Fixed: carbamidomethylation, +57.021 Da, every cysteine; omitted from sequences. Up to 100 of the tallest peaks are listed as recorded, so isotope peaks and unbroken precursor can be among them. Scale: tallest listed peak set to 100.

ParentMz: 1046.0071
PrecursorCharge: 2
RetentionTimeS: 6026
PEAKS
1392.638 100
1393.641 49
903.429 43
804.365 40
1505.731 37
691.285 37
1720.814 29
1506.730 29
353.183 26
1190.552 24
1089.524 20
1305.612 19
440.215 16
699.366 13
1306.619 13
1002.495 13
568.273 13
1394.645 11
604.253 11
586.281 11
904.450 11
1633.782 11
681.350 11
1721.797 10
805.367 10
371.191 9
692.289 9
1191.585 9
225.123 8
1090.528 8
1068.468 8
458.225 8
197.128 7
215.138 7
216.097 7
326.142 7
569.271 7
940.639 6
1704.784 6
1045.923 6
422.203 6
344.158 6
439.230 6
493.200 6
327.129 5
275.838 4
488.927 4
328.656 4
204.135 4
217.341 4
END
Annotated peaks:
mz,ion
1392.638,y13
1393.641,y13 M+1
903.429,y8
804.365,y7
1505.731,y14
691.285,y6
1720.814,y16
1506.730,y14 M+1
353.183,b3-H2O
1089.524,b10
1305.612,y12
440.215,b4-H2O
699.366,b6
1306.619,y12 M+1
1002.495,y9
568.273,b5-H2O
1394.645,y13 M+2
604.253,y5
586.281,b5
1633.782,y15
681.350,b6-H2O
805.367,y7 M+1
371.191,b3
692.289,y6 M+1
225.123,b2-H2O
1090.528,b10 M+1
458.225,b4
215.138,a2
216.097,int QS
569.271,b5-H2O M+1
344.158,int QSQ
ID: ELQSQISDTSVVLSMD[Dehydrated]NSR
Conf.: leaning, 70%
Alternatives: ELQSQISDTSVVLSMDNS[Dehydrated]R - doubtful, 15%; another sequence or form - doubtful, 15%
Same sequence; the site is what is uncertain.
Observed mass: 2090.000 Da

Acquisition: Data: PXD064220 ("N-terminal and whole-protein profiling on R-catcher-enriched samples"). The sample material stems from Homo sapiens. The study purifies N-terminally arginylated proteins and their interacting partners from human cell lines (HMEC and T-47D) using the R-catcher affinity reagent. The enriched proteins are profiled by N-terminomics and whole-protein proteomics. These runs are the whole-protein (global) analysis, split into high-pH reversed-phase fractions across four samples. Conditions of this sample: material: cell line lysate, R-catcher-enriched proteins; treatment: R-catcher pull-down (N-terminal arginylation binder); extract: whole-protein tryptic digest, high-pH RPLC fractionated; fraction: high-pH fraction 01. Digest: trypsin. Instrument: Q Exactive (fragmentation by HCD).